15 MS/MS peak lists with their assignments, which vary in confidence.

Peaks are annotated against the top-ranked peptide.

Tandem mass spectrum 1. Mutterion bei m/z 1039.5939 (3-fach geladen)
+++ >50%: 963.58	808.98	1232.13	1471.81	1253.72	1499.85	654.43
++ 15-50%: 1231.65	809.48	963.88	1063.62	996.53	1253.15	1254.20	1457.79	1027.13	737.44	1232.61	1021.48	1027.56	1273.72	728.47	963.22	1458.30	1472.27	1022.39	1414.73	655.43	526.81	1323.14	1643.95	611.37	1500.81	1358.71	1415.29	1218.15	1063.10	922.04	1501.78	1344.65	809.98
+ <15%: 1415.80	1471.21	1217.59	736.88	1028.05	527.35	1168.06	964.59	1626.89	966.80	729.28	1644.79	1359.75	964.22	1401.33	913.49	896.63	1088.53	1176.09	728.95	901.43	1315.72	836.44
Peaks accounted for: y9^2 (526.81), b5 (611.37), y6 (654.43), y6 iso1 (655.43), y13^2 (736.88), y15^2 (808.98), y8 (896.63), y17^2 (922.04), y27^3 (963.58), y19^2 (1027.13), b10 (1063.62), y22^2 (1176.09), b23^2 (1232.13), y24^2 (1253.15), b12 (1273.72), b26^2 or y12-17 (1358.71), b27^2 (1414.73), b28^2 (1471.81), b14 (1499.85), b14 iso1 (1500.81), b16 (1643.95), b16 iso1 (1644.79)
Sequence: VEILRGPNIAPLPEGSPPPERIEGPVLIR at M+1 (prob. 90%)
Formula: C141H235N39O40
Theoretical neutral mass: 3114.7554 Da
Precursor neutral mass: 3115.760 Da (M+1 peak)
Residues whose order the peaks leave open: V1-E2, I3-R5, G6-P7, N8-A10, P11-L12, P13-E14, G15-S16, P17-E20, I22-E23, G24-L27

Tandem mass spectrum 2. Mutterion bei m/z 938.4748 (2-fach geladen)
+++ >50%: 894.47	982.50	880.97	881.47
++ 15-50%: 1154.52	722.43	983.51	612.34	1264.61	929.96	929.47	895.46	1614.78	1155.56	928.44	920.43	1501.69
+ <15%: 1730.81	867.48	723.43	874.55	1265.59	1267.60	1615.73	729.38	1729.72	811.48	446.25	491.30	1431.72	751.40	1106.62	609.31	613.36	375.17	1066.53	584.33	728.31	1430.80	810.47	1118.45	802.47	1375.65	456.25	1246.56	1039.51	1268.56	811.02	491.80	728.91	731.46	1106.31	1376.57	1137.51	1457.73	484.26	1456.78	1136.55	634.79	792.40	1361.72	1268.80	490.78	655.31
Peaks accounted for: y3 (375.17), y4 (446.25), a4 (456.25), b4 (484.26), b9^2 (491.80), y5 (609.31), b5 (612.34), b5 iso1 (613.36), y6 (722.43), y6 iso1 (723.43), b14^2 (751.40), b7-18 (792.40), b7 (810.47), b8 (867.48), y16^2 (880.97), y8 (894.47), y8 iso1 (895.46), precursor-18^2 (929.47), b9 (982.50), b9 iso1 (983.51), b10 (1039.51), y10 (1066.53), b11-18 (1136.55), b11-17 (1137.51), b11 (1154.52), b11 iso1 (1155.56), y12-18 (1246.56), y12 (1264.61), y12 iso1 (1265.59), b12 (1267.60), b12 iso1 (1268.56), y13-17 (1375.65), y13-17 iso1 (1376.57), b13 (1430.80), b14 (1501.69), b15 (1614.78), b15 iso1 (1615.73), b16 (1729.72), b16 iso1 (1730.81)
Sequence: DRVIQPTGN[Deamidated]GDLYALDK (prob. 99%)
Formula: C81H130N22O29
Theoretical neutral mass: 1874.9374 Da
Precursor neutral mass: 1874.935 Da
Residues whose order the peaks leave open: R2-I4, P6-T7

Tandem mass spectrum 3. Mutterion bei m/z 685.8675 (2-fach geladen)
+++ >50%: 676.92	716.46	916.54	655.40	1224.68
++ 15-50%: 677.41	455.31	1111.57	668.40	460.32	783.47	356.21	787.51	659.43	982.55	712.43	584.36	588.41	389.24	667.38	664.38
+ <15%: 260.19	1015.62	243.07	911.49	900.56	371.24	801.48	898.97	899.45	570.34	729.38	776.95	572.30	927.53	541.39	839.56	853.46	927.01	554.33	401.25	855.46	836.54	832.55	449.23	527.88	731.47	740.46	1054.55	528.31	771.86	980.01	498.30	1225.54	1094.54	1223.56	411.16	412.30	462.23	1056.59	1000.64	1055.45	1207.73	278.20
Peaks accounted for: b2 (243.07), y2 (260.19), b3 (356.21), y3-18 (371.24), y3 (389.24), b4 (455.31), y4 (460.32), y5-18 (570.34), b5 (584.36), y5 (588.41), b6 (655.40), y6 (659.43), precursor-18^2 (676.92), b7 (712.43), y7 (716.46), b8 (783.47), y8 (787.51), y9-17 (899.45), b9 (911.49), y9 (916.54), b10 (982.55), y10 (1015.62), b11-17 (1094.54), b11 (1111.57), b12-17 (1207.73), b12 (1224.68), b12 iso1 (1225.54)
Sequence: [Carbamyl]-AQLVEAGAQAEIK (prob. 90%)
Formula: C58H99N17O21
Theoretical neutral mass: 1369.7201 Da
Precursor neutral mass: 1369.720 Da
Residues whose order the peaks leave open: A1-Q2

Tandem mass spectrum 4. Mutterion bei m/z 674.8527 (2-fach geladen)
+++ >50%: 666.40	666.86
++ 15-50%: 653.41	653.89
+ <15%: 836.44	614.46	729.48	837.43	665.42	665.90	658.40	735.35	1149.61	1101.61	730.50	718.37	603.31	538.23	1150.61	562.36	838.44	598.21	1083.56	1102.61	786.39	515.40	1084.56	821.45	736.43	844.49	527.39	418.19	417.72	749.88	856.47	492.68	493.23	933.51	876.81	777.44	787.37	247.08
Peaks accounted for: y5 (515.40), b5-17 (603.31), y6 (614.46), precursor-18^2 (665.90), b6-17 (718.37), y7 (729.48), y7 iso1 (730.50), b6 (735.35), b6 iso1 (736.43), b8 (933.51), y11 (1149.61), y11 iso1 (1150.61)
Sequence: [Carbamyl]-RAAYDDVVALGR (prob. 70%)
Precursor neutral mass: 1347.691 Da

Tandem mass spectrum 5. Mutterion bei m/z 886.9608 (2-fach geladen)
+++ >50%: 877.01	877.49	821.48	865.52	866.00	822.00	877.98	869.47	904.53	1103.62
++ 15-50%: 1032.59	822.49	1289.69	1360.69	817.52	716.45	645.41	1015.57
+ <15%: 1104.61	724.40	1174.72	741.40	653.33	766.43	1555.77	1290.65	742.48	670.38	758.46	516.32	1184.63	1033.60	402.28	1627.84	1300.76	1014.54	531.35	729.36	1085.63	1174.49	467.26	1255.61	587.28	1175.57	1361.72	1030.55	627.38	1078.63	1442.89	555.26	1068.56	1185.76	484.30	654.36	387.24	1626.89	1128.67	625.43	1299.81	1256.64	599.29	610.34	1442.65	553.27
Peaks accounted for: y4 (402.28), b5-17 (467.26), b5 (484.30), y5 (531.35), b6 (599.29), y6-18 (627.38), y6 (645.41), b7-17 (653.33), b7-17 iso1 (654.36), b7 (670.38), y7 (716.45), b8-17 (724.40), b8 (741.40), y8 (817.52), b9 (869.47), precursor-18^2 (877.49), y9 (904.53), y10-18 (1014.54), y10-17 (1015.57), y10 (1032.59), y10 iso1 (1033.60), y11-18 (1085.63), y11 (1103.62), y11 iso1 (1104.61), b12 (1128.67), y12 (1174.72), y12 iso1 (1175.57), y13 (1289.69), y13 iso1 (1290.65), y14 (1360.69), y14 iso1 (1361.72), b15 (1442.89), b16 (1555.77), b17 (1626.89)
Sequence: [Carbamyl]-VAAKADAAQSTANEALAK (prob. 50%) / VAAK[Carbamyl]ADAAQSTANEALAK (prob. 35%)
The fragments leave the site open.
Precursor neutral mass: 1771.907 Da

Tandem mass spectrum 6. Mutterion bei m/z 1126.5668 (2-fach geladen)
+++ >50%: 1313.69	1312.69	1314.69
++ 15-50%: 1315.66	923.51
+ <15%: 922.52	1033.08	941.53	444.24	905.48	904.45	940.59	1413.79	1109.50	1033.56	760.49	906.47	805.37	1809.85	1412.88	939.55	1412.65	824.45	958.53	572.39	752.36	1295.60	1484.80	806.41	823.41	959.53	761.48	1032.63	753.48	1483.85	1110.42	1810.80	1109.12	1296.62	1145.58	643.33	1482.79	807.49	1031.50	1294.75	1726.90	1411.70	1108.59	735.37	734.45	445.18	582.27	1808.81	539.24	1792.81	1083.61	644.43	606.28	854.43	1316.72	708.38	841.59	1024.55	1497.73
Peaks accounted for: y4 (444.24), y4 iso1 (445.18), y6 (572.39), y7 (643.33), b8-18 (752.36), b9-18 (823.41), b9-17 (824.45), b10-18 (922.52), b10-17 (923.51), b10 (940.59), y10-18 (941.53), y22^2 (1032.63), b12 (1108.59), y14-18 (1294.75), y14-17 (1295.60), y14-17 iso1 (1296.62), y14 (1312.69), y15 (1411.70), y16 (1482.79)
Sequence: STPVAANQ[Deamidated]AVPANATTNAGAPATR (prob. 55%) / STPVAAN[Deamidated]QAVPANATTNAGAPATR (prob. 30%)
The fragments leave the site open.
Precursor neutral mass: 2251.119 Da

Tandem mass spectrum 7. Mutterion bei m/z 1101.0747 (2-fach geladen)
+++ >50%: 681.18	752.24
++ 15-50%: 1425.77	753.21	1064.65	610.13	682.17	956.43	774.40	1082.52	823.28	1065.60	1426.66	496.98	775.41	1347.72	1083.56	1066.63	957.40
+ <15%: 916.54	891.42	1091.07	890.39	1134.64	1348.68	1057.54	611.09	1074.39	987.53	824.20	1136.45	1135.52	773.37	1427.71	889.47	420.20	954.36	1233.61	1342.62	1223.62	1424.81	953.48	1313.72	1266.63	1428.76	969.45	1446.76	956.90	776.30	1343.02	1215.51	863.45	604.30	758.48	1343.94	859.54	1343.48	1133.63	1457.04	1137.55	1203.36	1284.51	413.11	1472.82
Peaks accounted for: y7 (758.48), y8 (859.54), y9 (916.54), y10-18 (969.45), y10 (987.53), b12-18 (1266.63), b12 (1284.51), a13 (1313.72), y13 (1347.72), y13 iso1 (1348.68), b14-18 (1424.81), y14 (1446.76)
Sequence: VLDNLQAVC[Carbamidomethyl]EAAGTELQAAVK at M+1 (prob. 70%)
Precursor neutral mass: 2200.135 Da (M+1 peak)

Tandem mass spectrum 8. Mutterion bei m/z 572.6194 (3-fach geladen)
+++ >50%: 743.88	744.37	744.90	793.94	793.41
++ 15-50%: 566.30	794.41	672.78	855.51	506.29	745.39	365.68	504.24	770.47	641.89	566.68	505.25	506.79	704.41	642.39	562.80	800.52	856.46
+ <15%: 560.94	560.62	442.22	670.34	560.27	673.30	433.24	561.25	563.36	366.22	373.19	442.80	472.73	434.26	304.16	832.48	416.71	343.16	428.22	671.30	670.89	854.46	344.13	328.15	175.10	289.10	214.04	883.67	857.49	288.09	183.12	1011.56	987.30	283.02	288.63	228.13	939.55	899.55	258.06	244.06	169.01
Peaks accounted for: y1 (175.10), b2 (214.04), y2 (304.16), b6^2 (328.15), y7^2 (416.71), y3 (433.24), b8^2 (442.22), y4 (504.24), b9^2 (506.29), precursor-18^3 (566.30), b12^2 (641.89), y6 (704.41), b7 (770.47), y7 (832.48), b8 (883.67), b9 (1011.56)
Sequence: GRAQLEDLQEAAEER at M+1 (prob. 99%)
Formula: C69H115N23O28
Theoretical neutral mass: 1713.8282 Da
Precursor neutral mass: 1714.836 Da (M+1 peak)
Residues whose order the peaks leave open: G1-R2, A3-E6, E10-A11

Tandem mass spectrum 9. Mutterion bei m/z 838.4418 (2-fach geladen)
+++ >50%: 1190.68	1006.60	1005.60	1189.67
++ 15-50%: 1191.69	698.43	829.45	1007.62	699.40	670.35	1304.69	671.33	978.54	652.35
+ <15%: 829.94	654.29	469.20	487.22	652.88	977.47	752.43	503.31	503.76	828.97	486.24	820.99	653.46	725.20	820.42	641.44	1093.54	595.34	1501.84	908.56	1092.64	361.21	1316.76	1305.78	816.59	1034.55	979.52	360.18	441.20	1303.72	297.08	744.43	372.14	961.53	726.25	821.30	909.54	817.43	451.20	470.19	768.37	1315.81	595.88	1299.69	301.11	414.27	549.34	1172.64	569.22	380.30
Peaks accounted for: b3 (301.11), y3 (360.18), b4 (372.14), b5-18 (469.20), b5 (487.22), y10^2 (503.31), y12^2 (595.34), y6 (641.44), y13^2 (652.88), b7-17 (654.29), b7 (671.33), y7 (698.43), y15^2 (752.43), b8 (768.37), precursor-18^2 (829.45), y9 (908.56), y9 iso1 (909.54), b10-17 (961.53), b10 (978.54), b10 iso1 (979.52), y10 (1005.60), y11 (1092.64), y12-17 (1172.64), y12 (1189.67), b14-17 (1299.69), y13 (1304.69), y13 iso1 (1305.78), b14 (1316.76), b16 (1501.84)
Sequence: ATQAN[Deamidated]PSPPIGPALGQR (prob. 95%)
Formula: C72H118N22O24
Theoretical neutral mass: 1674.8689 Da
Precursor neutral mass: 1674.869 Da
Residues whose order the peaks leave open: A1-T2, P9-I10, P12-L14, G15-Q16

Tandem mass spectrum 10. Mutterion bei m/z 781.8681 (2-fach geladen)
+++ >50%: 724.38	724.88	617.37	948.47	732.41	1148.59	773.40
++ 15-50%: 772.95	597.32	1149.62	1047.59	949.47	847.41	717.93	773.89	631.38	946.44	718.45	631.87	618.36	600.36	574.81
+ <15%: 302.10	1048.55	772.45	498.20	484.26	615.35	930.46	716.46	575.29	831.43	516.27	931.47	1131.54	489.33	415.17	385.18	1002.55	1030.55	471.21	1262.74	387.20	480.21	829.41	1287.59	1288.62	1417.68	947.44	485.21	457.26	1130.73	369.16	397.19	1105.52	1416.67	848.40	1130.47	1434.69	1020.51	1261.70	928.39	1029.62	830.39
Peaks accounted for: b3 (302.10), a4 (387.20), b4-18 (397.19), b4 (415.17), y4-18 (471.21), y4 (489.33), b5-18 (498.20), b5 (516.27), y10^2 (574.81), b6-18 (597.32), y5-17 (600.36), b6 (615.35), y5 (617.37), y5 iso1 (618.36), y11^2 (631.38), b7 (716.46), y13^2 (724.38), y6 (732.41), precursor-18^2 (772.95), y7-18 (829.41), b8 (831.43), y7 (847.41), y7 iso1 (848.40), b9-18 (928.39), y8-18 (930.46), b9 (946.44), b9 iso1 (947.44), y8 (948.47), y8 iso1 (949.47), y9-18 (1029.62), y9-17 (1030.55), y9 (1047.59), y9 iso1 (1048.55), b11 (1131.54), y10 (1148.59), y10 iso1 (1149.62), y11 (1261.70), b12 (1287.59), b12 iso1 (1288.62), b13 (1416.67)
Sequence: N[Deamidated]GEITVTDDQGREK (prob. 98%)
Formula: C62H103N19O28
Theoretical neutral mass: 1561.7220 Da
Precursor neutral mass: 1561.722 Da
Residues whose order the peaks leave open: G2-E3

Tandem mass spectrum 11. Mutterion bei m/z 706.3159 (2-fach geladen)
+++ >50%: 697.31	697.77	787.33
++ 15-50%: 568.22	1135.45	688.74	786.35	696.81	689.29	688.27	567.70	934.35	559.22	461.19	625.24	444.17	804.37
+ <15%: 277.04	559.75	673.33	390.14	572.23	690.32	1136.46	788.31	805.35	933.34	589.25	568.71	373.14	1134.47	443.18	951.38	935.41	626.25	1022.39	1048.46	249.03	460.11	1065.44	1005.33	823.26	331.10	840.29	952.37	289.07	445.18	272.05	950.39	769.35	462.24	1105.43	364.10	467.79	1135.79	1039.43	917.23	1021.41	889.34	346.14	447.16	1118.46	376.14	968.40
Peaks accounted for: a2 (249.03), y2-17 (272.05), b2 (277.04), y2 (289.07), b3-18 (346.14), b3 (364.10), y3-17 (373.14), y3 (390.14), y4-18 (443.18), y4-17 (444.17), y4-17 iso1 (445.18), b4-18 (460.11), y4 (461.19), y4 iso1 (462.24), y8^2 (467.79), y10-18^2 (559.22), y10^2 (568.22), y5-17 (572.23), y5 (589.25), b5 (625.24), b5 iso1 (626.25), y6-17 (673.33), y6 (690.32), precursor-18^2 (697.31), y7-18 (769.35), y7 (787.33), y7 iso1 (788.31), b7 (823.26), b8-18 (933.34), y8 (934.35), y8 iso1 (935.41), b8 (951.38), b8 iso1 (952.37), b9-17 (1005.33), b9 (1022.39), y9 (1048.46), b10-18 (1105.43), y10-17 (1118.46), y10 (1135.45)
Sequence: FESNFN[Ammonia-loss]TQATNR (prob. 30%) / FESNFNTQATN[Ammonia-loss]R (prob. 20%) / FESNFNTQ[Ammonia-loss]ATNR (prob. 15%)
The fragments leave the site open.
Precursor neutral mass: 1410.617 Da

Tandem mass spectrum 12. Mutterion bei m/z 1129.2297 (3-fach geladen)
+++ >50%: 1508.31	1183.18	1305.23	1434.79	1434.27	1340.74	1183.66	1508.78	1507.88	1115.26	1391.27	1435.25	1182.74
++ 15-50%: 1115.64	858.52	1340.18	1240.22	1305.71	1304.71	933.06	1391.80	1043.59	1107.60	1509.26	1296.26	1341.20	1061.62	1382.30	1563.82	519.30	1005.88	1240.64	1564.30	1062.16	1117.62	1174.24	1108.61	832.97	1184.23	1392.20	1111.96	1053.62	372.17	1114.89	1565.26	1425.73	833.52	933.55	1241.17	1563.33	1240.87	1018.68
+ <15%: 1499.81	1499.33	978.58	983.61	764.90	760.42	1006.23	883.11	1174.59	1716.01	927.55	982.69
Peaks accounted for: b3 (372.17), b4 (519.30), b7-18 (760.42), y14^2 (832.97), y25^3 (927.55), y16^2 (933.06), y17^2 (982.69), y8-18 (983.61), y27^3 (1005.88), y28^3 (1043.59), y19^2 (1061.62), y21^2 (1182.74), y22^2 (1240.22), y23^2 (1304.71), y24^2 (1340.18), y26^2 (1434.27), y27^2 (1507.88), b28^2 (1563.33), y28^2 (1564.30)
Sequence: [Carbamyl]-SQIFSTAEDNQSAVTVHVLQGERELARDNK (prob. 40%)
Precursor neutral mass: 3384.667 Da

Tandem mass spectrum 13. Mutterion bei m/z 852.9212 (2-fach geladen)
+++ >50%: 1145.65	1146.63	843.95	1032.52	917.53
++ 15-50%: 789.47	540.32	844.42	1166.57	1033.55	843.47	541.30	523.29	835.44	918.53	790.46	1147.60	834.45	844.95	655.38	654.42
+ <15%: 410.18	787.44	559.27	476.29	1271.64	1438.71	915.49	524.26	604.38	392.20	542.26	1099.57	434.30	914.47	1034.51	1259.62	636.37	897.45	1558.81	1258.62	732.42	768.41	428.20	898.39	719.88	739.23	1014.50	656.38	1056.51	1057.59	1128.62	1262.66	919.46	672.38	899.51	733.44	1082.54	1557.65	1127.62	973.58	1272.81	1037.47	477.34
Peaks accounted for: b4-18 (428.20), y4 (476.29), y4 iso1 (477.34), b5 (559.27), y5 (604.38), b6-18 (654.42), b6-17 (655.38), b6-17 iso1 (656.38), b6 (672.38), y6 (732.42), b7 (787.44), y7 (789.47), y7 iso1 (790.46), precursor-18^2 (843.47), b8 (844.42), b9-18 (897.45), b9 (915.49), y9 (917.53), y9 iso1 (918.53), y10-18 (1014.50), y10 (1032.52), y10 iso1 (1033.55), b11-18 (1082.54), y11-18 (1127.62), y11-17 (1128.62), y11 (1145.65), y11 iso1 (1146.63), y12 (1258.62), b15 (1557.65)
Sequence: ENTTIIDGAGQQSEIK at M+1 (prob. 90%)
Formula: C70H118N20O29
Theoretical neutral mass: 1702.8374 Da
Precursor neutral mass: 1703.828 Da (M+1 peak)
Residues whose order the peaks leave open: E1-T4, S13-I15

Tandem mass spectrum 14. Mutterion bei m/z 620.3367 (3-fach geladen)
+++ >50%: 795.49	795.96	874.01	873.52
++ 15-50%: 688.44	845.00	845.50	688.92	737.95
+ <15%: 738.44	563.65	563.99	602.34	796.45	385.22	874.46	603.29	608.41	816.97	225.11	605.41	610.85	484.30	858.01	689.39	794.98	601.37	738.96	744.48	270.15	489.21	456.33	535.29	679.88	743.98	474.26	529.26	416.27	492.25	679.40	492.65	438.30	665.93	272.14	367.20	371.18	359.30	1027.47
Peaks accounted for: b3 (270.15), b4 (385.22), y3 (416.27), a5 (456.33), y8^2 (474.26), b5 (484.30), y15^3 (563.65), y12^2 (688.44), y13^2 (737.95), y14^2 (795.49), y15^2 (845.00), y16^2 (873.52)
Sequence: LGVDVQ[Deamidated]ALDTALMDRLK (prob. 70%)
Precursor neutral mass: 1857.988 Da

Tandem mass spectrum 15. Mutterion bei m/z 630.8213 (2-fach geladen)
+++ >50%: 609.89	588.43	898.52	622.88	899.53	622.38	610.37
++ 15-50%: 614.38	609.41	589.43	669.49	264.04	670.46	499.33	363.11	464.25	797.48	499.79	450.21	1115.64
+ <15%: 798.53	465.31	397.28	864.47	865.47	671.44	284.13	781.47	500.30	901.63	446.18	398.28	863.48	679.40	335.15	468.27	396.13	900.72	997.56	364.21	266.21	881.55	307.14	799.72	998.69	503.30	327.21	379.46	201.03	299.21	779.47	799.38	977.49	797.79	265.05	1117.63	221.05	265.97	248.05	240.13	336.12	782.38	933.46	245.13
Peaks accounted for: b2 (264.04), y2-18 (266.21), y2 (284.13), b3 (363.11), b3 iso1 (364.21), y3 (397.28), b4-18 (446.18), y8^2 or y4-18 (450.21), b4 (464.25), y4 (468.27), y9^2 (499.33), y6 (669.49), b6 (679.40), y7-18 (779.47), y7 (797.48), b8 (864.47), y8-17 (881.55), y8 (898.52), b9 (977.49), y9 (997.56), y9 iso1 (998.69)
Sequence: [Carbamyl]-GYVTQSNALHK (prob. 75%)
Precursor neutral mass: 1259.628 Da

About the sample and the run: Derived from Acidithiobacillus caldus. Digestion was done with trypsin. Acquired on LTQ Orbitrap Elite. Expect fragment mass errors of up to 0.5 m/z.